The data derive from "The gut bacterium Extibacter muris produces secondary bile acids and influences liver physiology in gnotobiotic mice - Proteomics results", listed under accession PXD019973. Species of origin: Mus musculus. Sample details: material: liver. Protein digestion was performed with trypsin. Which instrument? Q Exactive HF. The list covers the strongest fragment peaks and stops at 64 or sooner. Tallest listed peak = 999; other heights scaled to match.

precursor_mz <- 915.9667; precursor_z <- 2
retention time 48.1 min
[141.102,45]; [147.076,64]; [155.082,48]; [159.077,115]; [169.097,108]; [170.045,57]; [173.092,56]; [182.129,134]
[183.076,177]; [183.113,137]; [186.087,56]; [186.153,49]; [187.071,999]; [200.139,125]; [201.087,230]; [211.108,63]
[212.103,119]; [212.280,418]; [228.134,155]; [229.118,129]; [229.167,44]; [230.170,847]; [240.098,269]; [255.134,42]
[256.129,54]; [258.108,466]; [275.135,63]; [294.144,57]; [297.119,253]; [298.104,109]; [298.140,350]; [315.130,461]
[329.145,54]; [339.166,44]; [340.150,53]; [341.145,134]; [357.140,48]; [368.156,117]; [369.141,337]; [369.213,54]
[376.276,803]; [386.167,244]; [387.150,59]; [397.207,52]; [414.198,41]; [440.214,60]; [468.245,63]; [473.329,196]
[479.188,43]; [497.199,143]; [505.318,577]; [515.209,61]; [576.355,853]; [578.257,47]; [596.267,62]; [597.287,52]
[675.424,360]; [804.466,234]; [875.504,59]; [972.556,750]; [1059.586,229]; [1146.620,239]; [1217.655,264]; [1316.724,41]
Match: EAGEQVASSPAEVAEK[TMT6plex] - almost certain
Precursor error: -1.2 ppm
From protein: 3-hydroxyisobutyrate dehydrogenase, mitochondrial (Hibadh, Q99L13)
Taxon: Mus musculus
Stretches of unproven order: E1-A2
Annotation: 187.071 [internal GE] | 576.355 [y3+] | 230.170 [intact tag] | 376.276 [y1+] | 972.556 [y7+] | 505.318 [y2+] | 258.108 [b3+] | 315.130 [internal GEQ] | 675.424 [y4+] | 298.140 [internal PAE] | 369.141 [b4-H2O+] | 240.098 [b3-H2O+] | 1217.655 [y10+] | 297.119 [internal GEQ-H2O] | 386.167 [internal AGEQ] | 1146.620 [y9+] | 804.466 [y5+] | 201.087 [b2+] | 1059.586 [y8+] | 183.076 [b2-H2O+] | 228.134 [internal QV] | 497.199 [b5-H2O+] | 229.118 [internal EV] | 200.139 [internal QV-CO] | 159.077 [internal AS] | 169.097 [internal PA] | 211.108 [internal EV-H2O] | 468.245 [internal PAEVA] | 596.267 [b6-H2O+] | 515.209 [b5+] | 875.504 [y6+] | 387.150 [b4+] | 173.092 [a2+] | 256.129 [internal SPA] | 397.207 [internal PAEV] | 597.287 [internal PAEVAE] | 141.102 [internal PA-CO] | 1316.724 [y11+] | 414.198 [internal GEQV]